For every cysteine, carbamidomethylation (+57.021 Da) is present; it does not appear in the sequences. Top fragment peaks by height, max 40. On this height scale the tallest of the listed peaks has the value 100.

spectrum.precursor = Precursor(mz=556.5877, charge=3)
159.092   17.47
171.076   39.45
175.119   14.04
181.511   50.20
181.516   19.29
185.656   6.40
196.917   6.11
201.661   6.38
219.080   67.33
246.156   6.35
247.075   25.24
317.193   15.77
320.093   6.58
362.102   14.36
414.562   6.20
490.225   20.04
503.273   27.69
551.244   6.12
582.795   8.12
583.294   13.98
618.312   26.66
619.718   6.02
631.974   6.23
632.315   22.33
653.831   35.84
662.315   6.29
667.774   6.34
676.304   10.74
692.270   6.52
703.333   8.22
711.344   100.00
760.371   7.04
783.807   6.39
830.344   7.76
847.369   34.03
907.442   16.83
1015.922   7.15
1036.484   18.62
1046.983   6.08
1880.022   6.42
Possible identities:
1. DMDAAKEFQEWAAR | almost certain
Calculated mass: 1666.7410 Da; Precursor mass error: +0.2 ppm; Bond coverage: 12 of 13; Protein match: Uncharacterized protein (CHLRE_06g278147v5, A0A2K3DP04); Species: Chlamydomonas reinhardtii
Peaks accounted for:
- y1 +R, 175.119
- y2 +A, 246.156
- y3 +A, 317.193
- y4 +W, 503.273
- y5 +E, 632.315
- y6 +Q, 760.371
- y7 +F, 907.442
- y8 +E, 1036.484
- y9 2+ +K, 582.795
- y10 2+ +A, 618.312
- y11 2+ +A, 653.831
- y12 2+ +D, 711.344
- b2 +DM, 247.075
- b3 +D, 362.102
- b11-NH3 2+, 667.774
- a2, 219.080
- immonium W, 159.092

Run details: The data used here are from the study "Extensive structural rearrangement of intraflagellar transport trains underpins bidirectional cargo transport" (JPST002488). Biological source: Chlamydomonas reinhardtii. Experimental condition: strain: CC-4422 (dhc1b-3, mt+); genotype: dhc1b-3 temperature-sensitive dynein-2 heavy chain mutant; material: cilia; treatment: 34 °C for 10 hours, in situ DSSO cross-linking; medium: Tris-acetate-phosphate (TAP); extract: DSSO cross-linked peptides, size exclusion chromatography fraction; fraction: SEC B12. Proteolysis was carried out with trypsin. Data were collected on Orbitrap Eclipse.